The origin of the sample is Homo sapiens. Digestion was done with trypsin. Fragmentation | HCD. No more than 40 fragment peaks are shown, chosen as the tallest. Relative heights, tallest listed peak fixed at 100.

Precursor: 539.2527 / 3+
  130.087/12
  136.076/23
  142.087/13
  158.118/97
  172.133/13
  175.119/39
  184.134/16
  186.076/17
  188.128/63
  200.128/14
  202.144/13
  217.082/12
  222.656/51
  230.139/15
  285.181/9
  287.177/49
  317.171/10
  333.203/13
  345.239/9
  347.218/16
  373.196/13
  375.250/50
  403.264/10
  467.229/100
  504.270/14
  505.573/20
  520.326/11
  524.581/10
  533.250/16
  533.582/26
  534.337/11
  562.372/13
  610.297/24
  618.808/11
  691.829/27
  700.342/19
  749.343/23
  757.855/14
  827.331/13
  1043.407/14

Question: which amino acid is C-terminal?
R, arginine.

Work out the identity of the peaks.
immonium Y 136.076
y1 175.119
b2 217.082
y3++ 222.656
y4++ 287.177
y10+++ 467.229
y7++ 504.270
y11+++ 505.573
prec-H2O+++ 533.250
prec-NH3+++ 533.582
y9-NH3++ 610.297
y9++ 618.808
y10-NH3++ 691.829
y10++ 700.342
y11-NH3++ 749.343
y11++ 757.855
b8 1043.407

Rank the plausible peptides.
TN(deam)YNDRYDEIRR, 0.99